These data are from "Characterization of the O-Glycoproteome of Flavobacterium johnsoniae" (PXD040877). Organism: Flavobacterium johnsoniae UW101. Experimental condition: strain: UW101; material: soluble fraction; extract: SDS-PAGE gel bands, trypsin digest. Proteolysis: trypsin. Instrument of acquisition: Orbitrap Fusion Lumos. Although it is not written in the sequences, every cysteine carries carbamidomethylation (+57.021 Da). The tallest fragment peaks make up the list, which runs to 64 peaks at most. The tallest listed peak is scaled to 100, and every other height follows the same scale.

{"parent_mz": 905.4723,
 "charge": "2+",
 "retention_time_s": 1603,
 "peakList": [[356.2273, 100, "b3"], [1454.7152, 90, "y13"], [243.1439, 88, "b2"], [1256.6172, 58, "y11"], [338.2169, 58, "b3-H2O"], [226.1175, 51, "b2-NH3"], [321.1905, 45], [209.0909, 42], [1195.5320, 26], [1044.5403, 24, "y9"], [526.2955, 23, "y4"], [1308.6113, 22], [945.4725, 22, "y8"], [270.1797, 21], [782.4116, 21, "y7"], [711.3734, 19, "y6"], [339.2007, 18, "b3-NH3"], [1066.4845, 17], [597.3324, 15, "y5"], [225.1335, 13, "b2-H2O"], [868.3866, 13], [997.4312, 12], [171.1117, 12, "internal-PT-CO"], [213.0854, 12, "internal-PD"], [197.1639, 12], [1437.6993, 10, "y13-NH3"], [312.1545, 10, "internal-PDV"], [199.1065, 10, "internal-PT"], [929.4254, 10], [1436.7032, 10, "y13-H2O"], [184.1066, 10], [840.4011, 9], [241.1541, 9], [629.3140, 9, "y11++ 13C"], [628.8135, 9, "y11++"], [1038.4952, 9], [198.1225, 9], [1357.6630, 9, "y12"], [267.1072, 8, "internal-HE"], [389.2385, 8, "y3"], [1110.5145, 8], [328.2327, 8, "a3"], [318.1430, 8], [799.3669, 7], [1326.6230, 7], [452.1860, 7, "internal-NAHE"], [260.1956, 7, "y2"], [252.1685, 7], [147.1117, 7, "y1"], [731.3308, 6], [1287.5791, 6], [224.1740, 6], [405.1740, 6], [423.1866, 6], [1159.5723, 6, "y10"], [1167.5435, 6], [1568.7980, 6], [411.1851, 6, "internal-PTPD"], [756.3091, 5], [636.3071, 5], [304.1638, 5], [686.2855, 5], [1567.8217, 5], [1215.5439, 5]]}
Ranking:
1) NKLPTPDVYANAHELK, probability 99%
Modified residues: none
Error: -6.7 ppm
Backbone bonds with an ion: 14 of 15
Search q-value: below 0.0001
From protein: 7-carboxy-7-deazaguanine synthase (queE, A5FMQ1)
Species: Flavobacterium johnsoniae